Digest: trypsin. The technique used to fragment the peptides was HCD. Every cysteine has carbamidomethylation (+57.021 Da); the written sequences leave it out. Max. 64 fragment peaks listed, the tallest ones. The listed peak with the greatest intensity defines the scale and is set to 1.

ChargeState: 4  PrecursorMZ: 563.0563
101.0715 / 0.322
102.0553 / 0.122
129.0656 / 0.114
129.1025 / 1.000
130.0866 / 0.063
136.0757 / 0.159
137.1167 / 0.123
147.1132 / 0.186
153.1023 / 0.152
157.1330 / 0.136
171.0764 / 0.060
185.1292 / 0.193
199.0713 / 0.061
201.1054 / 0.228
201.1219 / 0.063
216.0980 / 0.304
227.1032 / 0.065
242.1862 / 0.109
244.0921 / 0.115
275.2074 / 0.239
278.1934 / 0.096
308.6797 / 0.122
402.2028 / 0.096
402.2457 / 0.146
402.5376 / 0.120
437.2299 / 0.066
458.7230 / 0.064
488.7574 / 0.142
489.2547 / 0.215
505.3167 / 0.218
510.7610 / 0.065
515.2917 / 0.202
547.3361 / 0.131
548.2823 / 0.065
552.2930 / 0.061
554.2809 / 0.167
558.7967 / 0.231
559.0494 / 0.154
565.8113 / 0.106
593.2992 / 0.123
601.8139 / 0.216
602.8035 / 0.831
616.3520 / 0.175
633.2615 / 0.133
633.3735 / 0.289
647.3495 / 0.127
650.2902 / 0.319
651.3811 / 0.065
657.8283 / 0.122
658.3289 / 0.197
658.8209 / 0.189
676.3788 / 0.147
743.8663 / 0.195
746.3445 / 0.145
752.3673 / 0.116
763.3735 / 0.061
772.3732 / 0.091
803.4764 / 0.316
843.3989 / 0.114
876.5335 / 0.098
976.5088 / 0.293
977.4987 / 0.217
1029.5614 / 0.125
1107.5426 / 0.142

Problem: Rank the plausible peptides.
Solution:
1) QSYRDLKEVTPEGLQMVKK | 99%

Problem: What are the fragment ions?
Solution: {"a1+": 101.0715, "imm(E)": 102.0553, "y1-H2O+": 129.1025, "y1-NH3+": 130.0866, "imm(Y)": 136.0757, "y1+": 147.1132, "b2-NH3+": 199.0713, "int VT": 201.1219, "b2+": 216.0980, "int PE": 227.1032, "int LK": 242.1862, "y2+": 275.2074, "y5-NH3++": 308.6797, "y7++": 402.2457, "b7-H2O++": 437.2299, "y4+": 505.3167, "b8++": 510.7610, "y9++": 515.2917, "int YRDL": 548.2823, "precursor-NH3++++": 558.7967, "precursor-NH3++++ isotope": 559.0494, "y10++": 565.8113, "b10-H2O++": 601.8139, "y5-NH3+": 616.3520, "b5-NH3+": 633.2615, "y5+": 633.3735, "b5+": 650.2902, "b13-NH3++": 743.8663, "b6-NH3+": 746.3445, "b13++": 752.3673, "b6+": 763.3735, "y7+": 803.4764, "y9+": 1029.5614}